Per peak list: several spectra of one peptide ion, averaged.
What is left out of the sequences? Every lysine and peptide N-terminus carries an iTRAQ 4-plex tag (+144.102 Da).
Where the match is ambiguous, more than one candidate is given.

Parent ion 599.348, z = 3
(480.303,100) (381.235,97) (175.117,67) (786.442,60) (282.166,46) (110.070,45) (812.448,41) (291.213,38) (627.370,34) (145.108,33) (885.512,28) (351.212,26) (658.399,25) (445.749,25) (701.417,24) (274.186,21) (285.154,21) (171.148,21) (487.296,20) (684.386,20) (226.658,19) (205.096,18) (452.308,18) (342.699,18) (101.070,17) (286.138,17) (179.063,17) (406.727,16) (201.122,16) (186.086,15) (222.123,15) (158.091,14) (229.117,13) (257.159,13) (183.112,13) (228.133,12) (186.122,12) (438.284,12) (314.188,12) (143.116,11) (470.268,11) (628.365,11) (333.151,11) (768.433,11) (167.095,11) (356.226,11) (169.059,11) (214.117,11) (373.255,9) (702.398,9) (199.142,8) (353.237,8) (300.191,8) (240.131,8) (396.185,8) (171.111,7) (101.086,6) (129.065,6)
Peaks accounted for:
y1	175.117
y2	274.186
y3	373.255
y4	487.296
y7	786.442
y8	885.512
b1	282.166
b2	381.235
b3	480.303
b4	627.370
b4²⁺	314.188
b5	684.386
b5²⁺	342.699
b6	812.448
b6²⁺	406.727
y1-NH3	158.091
y2-NH3	257.159
y3-NH3	356.226
y4-NH3	470.268
y7-H2O	768.433
a2	353.237
a3	452.308
internal GL-CO	143.116
internal GL	171.111
internal VV-CO	171.148
internal GQ	186.086
internal NV-CO	186.122
internal VV	199.142
internal VE-CO	201.122
internal FG	205.096
internal NV	214.117
internal QV	228.133
internal VE	229.117
internal GQV	285.154
internal VEG	286.138
internal FGQ	333.151
immonium Q	101.070
immonium H	110.070
whole tag	145.108
b4 iso1	628.365
Plausible peptides:
  HVVFGQVVEGLNVVR: 0.99
Mods: only the fixed ones | Explained intensity: 78% | Taxon: Arabidopsis thaliana | Residues the ladder does not order: E9-L11

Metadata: Origin (species): Arabidopsis thaliana. Peptide fragmentation: HCD.